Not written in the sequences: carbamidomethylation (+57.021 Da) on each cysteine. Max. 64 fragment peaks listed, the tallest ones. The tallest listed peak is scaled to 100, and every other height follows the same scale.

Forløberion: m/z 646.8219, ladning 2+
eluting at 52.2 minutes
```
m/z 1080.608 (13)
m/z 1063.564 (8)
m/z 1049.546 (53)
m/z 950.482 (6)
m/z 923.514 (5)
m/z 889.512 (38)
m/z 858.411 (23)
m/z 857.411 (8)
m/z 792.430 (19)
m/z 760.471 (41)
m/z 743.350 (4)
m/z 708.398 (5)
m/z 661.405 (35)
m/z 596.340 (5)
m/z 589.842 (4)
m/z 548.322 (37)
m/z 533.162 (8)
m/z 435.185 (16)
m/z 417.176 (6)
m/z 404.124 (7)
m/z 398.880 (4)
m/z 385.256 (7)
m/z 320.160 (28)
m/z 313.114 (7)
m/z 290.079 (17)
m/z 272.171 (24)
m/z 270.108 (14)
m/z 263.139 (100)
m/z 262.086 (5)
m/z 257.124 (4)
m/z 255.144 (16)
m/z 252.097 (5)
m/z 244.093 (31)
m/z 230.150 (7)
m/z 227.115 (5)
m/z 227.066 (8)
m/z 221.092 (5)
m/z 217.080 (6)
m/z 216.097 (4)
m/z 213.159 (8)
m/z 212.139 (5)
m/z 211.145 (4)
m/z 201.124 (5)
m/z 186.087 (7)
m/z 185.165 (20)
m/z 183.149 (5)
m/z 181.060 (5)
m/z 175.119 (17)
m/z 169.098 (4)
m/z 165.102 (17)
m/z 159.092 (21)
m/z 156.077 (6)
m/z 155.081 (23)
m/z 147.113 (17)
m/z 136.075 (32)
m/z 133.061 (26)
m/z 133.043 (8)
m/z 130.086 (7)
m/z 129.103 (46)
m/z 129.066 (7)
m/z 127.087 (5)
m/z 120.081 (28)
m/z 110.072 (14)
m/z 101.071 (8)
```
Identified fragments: 175.12 (y1+) | 272.17 (y2+) | 385.26 (y3+) | 548.32 (y4+) | 661.41 (y5+) | 760.47 (y6+) | 889.51 (y7+) | 1049.55 (y8+) | 244.09 (b2+) | 404.12 (b3+) | 533.16 (b4+) | 255.14 (y2-NH3+) | 227.07 (b2-NH3+) | 216.10 (a2+) | 101.07 (immonium Q) | 133.04 (immonium C(cam)) | 136.08 (immonium Y)
Assignment: DQCEVIYLPR
How sure: 0.99
Alternative assignments: none found
Monoisotopic mass: 1291.6231 Da; Mass error: +4.8 ppm; Share of listed intensity explained: 38%; Cleavages seen: 8 of 9; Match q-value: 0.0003; Protein match: Glycerol-3-phosphate cytidylyltransferase (tagD, A0A0D7XUE5); Precursor neutral mass: 1291.629 Da; Order not fixed by the main ion series: D1-Q2

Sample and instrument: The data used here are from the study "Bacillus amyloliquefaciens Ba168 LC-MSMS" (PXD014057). Source organism: Bacillus amyloliquefaciens. Sample details: strain: Ba168 (CGMCC 6462); material: culture supernatant proteins; medium: inorganic nitrogen medium (glucose, ammonium sulfate); time: 72 h; extract: ammonium sulfate precipitate, tryptic digest. The proteins had been digested by trypsin. The data come from Q Exactive.